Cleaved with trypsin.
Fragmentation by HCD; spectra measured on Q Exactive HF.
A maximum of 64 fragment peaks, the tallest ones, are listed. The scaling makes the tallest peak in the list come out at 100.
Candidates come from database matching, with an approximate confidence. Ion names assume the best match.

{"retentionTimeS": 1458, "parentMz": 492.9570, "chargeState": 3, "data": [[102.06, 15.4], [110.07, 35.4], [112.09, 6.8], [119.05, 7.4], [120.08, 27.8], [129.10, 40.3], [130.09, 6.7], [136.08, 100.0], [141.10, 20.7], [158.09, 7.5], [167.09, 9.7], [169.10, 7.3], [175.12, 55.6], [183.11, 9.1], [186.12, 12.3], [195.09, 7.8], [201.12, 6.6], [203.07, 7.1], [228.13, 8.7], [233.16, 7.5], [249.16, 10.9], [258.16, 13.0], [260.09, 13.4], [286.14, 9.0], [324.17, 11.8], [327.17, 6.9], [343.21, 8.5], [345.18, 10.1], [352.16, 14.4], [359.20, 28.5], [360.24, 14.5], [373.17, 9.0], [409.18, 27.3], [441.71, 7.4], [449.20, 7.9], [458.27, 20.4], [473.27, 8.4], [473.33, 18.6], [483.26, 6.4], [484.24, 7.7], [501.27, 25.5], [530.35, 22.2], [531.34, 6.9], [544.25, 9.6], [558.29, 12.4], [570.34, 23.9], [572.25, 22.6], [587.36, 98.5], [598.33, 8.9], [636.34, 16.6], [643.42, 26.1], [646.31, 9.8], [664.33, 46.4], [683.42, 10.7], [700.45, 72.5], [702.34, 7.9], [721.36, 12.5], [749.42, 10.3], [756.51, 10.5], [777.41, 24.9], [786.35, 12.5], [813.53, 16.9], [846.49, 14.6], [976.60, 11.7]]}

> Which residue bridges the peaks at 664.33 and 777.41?
A residue mass of 113.08, that of leucine or isoleucine (L/I), matches the observed gap of 113.08.

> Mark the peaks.
175.12 is y1 +R, 360.24 is y2 +K(cam), 473.33 is y3 +L, 587.36 is y4 +N, 700.45 is y5 +I, 813.53 is y6 +I, 976.60 is y7 +Y, 501.27 is b5, 664.33 is b6 +Y, 777.41 is b7 +I, 158.09 is y1-NH3, 343.21 is y2-NH3, 570.34 is y4-NH3, 683.42 is y5-NH3, 483.26 is b5-H2O, 484.24 is b5-NH3, 646.31 is b6-H2O, 636.34 is a6, 749.42 is a7, 203.07 is internal SD, 228.13 is internal IN, 260.09 is internal SDG, 286.14 is internal DGI, 373.17 is internal SDGI, 449.20 is internal DGIY, 112.09 is imm. R-NH3, 136.08 is imm. Y

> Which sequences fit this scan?
KSDGIYIINLK(cam)R - 90%

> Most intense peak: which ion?
For m/z 136.08, the assignment is imm. Y: the immonium ion of tyrosine.

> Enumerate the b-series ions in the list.
b5, b6 and b7.